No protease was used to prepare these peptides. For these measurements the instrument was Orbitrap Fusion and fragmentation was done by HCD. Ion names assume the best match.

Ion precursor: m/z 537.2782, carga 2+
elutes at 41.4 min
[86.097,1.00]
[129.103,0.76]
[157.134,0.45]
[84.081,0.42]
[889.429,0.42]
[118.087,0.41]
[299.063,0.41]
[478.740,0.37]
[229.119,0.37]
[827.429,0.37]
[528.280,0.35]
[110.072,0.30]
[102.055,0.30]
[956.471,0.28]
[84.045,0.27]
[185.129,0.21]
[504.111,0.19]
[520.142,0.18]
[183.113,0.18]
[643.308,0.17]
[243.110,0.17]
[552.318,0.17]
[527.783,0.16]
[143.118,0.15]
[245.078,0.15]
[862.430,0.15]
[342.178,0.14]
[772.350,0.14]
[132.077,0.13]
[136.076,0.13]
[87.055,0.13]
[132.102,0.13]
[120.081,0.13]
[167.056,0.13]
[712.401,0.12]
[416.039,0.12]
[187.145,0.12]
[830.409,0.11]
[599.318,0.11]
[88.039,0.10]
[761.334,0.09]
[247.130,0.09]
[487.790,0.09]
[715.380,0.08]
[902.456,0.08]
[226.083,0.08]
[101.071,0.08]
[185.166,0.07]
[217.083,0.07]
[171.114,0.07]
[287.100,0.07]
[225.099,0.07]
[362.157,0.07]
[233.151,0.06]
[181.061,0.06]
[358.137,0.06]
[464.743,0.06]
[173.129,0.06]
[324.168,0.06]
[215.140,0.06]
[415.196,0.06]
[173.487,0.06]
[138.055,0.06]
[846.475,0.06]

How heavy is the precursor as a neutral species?
The neutral mass is 1072.542 Da, from (m/z − 1.00728) × 2.

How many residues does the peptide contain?
Peptide length = 10 residues.

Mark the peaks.
y1+: 118.087
y2+: 247.130
y3+: 362.157
y7+: 761.334
y8+: 889.429
b2+: 185.129
b6+: 599.318
b7+: 712.401
b8+: 827.429
b9+: 956.471
b9++: 478.740
y2-H2O+: 229.119
a2+: 157.134
internal NGD: 287.100
internal KNGD: 415.196
immonium E-H2O: 84.045
immonium K-NH3: 84.081
immonium L/I: 86.097
immonium N: 87.055
immonium D: 88.039
immonium E: 102.055

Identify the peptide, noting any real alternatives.
ALKNGDLDEV
P(correct): 0.99